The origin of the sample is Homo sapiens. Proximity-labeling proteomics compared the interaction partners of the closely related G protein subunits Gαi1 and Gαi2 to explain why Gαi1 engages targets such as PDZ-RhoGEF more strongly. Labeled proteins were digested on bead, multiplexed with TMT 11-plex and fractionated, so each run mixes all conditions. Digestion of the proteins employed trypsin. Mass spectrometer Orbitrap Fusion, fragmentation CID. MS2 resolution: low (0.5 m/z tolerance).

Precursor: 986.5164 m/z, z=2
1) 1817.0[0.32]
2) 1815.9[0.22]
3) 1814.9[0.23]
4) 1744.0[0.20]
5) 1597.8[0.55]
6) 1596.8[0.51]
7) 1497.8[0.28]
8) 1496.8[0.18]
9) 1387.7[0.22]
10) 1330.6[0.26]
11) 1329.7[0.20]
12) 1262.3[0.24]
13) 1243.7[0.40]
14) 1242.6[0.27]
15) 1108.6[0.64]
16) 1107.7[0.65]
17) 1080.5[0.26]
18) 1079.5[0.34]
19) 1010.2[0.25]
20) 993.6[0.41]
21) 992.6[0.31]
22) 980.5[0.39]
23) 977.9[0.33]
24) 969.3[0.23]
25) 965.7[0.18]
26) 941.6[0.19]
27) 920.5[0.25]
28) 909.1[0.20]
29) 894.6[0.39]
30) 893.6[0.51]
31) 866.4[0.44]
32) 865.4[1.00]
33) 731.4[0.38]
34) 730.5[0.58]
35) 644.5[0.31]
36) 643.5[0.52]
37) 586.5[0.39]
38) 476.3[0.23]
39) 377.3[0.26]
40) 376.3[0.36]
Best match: (tmt)-FVC(cam)NDDVYSGPLK(tmt) 99%
Modified residues: a TMT 6/10/11-plex tag on the N-terminus, carbamidomethylation on C3 and a TMT 6/10/11-plex tag on K13; Precursor error: +0.3 ppm; Explained intensity: 59%; Backbone bonds with an ion: 9 of 12; Organism: Homo sapiens; Precursor neutral mass: 1971.018 Da; Residues the ladder does not order: C3-D5, P11-L12
What each peak is:
mz,ion
376.3,y1
377.3,b1
476.3,b2
586.5,y3
643.5,y4
730.5,y5
865.4,b5
866.4,b5 13C
893.6,y6
977.9,precursor-H2O++
980.5,b6
992.6,y7
1079.5,b7
1080.5,b7 13C
1107.7,y8
1242.6,b8
1329.7,b9
1496.8,y11
1596.8,b12
1597.8,b12 13C